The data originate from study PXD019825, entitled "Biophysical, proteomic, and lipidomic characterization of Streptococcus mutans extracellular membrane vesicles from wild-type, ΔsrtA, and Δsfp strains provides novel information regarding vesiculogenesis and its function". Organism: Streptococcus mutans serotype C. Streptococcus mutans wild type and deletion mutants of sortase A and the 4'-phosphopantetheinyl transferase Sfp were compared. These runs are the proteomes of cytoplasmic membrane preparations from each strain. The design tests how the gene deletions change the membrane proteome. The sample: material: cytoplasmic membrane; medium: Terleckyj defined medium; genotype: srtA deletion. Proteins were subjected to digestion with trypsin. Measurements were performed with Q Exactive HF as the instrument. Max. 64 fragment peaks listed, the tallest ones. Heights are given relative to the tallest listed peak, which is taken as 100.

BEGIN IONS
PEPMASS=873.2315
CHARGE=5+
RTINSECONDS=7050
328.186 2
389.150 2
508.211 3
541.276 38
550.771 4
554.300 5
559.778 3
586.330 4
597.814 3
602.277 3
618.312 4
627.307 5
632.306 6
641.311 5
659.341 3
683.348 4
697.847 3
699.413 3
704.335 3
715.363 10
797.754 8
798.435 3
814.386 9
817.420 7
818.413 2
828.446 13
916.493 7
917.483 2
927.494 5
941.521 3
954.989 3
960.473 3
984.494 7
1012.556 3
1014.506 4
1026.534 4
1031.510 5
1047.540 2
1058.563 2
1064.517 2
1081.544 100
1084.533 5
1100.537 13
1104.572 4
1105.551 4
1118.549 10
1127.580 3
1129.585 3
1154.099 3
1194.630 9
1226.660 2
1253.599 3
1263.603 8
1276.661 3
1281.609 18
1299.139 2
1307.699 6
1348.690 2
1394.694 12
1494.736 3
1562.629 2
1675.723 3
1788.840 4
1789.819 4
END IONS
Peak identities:
- 328.19: int LVD
- 389.15: int C[Carbamidomethyl]EV
- 508.21: b5
- 541.28: y9^2
- 550.77: b11-H2O^2
- 554.30: y4
- 559.78: b11^2
- 597.81: y10^2
- 632.31: b12-H2O^2
- 641.31: b12^2
- 683.35: y5
- 697.85: b13^2
- 704.34: b7
- 814.39: y6
- 817.42: b8
- 916.49: b9
- 954.99: y17^2
- 984.49: y8
- 1031.51: b10
- 1064.52: y9-NH3
- 1081.54: y9
- 1100.54: b11-H2O
- 1104.57: y20^2
- 1118.55: b11
- 1154.10: y21^2
- 1194.63: y10
- 1263.60: b12-H2O
- 1281.61: b12
- 1307.70: y11
- 1394.69: b13
Candidates, best first:
  ASPDHPVLVDSYLVGSEC[Carbamidomethyl]EVDAISDGKDVLIPGIMEHIER | highly likely, 90%
Chemical formula: C189H301N49O65S2; Monoisotopic mass: 4361.1196 Da; Error: +0.4 ppm; Share of listed intensity explained: 70%; Backbone bonds with an ion: 18 of 39; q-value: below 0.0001; Protein: Carbamoyl phosphate synthase large chain (carB, Q8DUP3); Residues the ladder does not order: A1-H5, P6-V7, V14-E19, D21-I23, S24-V29, G33-I34, H37-R40